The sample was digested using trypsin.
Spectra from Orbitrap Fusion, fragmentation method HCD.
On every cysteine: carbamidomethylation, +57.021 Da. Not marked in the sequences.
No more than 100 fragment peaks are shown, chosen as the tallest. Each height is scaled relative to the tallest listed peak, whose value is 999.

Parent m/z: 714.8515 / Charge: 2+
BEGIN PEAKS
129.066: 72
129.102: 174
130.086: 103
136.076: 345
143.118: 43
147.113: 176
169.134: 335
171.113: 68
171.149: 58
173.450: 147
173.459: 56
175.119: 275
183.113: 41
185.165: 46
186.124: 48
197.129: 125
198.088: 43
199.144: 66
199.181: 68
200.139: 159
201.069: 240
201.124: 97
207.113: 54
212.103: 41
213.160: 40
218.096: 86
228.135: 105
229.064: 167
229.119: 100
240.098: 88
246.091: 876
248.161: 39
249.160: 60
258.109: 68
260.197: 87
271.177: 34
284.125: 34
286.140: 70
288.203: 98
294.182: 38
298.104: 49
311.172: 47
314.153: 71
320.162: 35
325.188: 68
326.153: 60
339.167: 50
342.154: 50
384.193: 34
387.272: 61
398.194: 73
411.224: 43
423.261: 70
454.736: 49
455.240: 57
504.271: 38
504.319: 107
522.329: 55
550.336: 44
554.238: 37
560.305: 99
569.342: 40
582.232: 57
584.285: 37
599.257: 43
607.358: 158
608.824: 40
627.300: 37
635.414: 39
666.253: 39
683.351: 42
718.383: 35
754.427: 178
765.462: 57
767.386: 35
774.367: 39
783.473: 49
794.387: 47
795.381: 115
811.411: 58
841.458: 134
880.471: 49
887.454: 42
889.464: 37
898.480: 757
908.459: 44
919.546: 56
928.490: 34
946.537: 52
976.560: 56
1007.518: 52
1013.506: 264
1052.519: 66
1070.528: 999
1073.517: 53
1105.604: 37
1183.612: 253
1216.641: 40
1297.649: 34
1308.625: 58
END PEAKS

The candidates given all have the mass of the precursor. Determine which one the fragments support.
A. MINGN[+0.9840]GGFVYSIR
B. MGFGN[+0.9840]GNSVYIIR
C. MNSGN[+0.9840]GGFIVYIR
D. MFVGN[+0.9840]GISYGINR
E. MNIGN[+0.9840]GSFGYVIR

E = MNIGN[+0.9840]GSFGYVIR. In terms of matched b and y ions, the counts are 7 for A, 3 for B, 6 for C, 2 for D and 13 for E.

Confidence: 99%
Peak annotations: imm Y = 136.076 | int(IG-28) = 143.118 | int(IG) = 171.113 | y1 = 175.119 | int(VI-28) = 185.165 | int(NI-28) = 200.139 | int(VI) = 213.160 | a2 = 218.096 | int(NI) = 228.135 | b2-17 = 229.064 | b2 = 246.091 | y2-17 = 271.177 | int(IGN[+0.9840]) = 286.140 | y2 = 288.203 | int(GYV) = 320.162 | y3 = 387.272 | y4 = 550.336 | y5 = 607.358 | y6 = 754.427 | y7 = 841.458 | y8-18 = 880.471 | y8 = 898.480 | y9 = 1013.506 | y10-18 = 1052.519 | y10 = 1070.528 | y11 = 1183.612 | y12 = 1297.649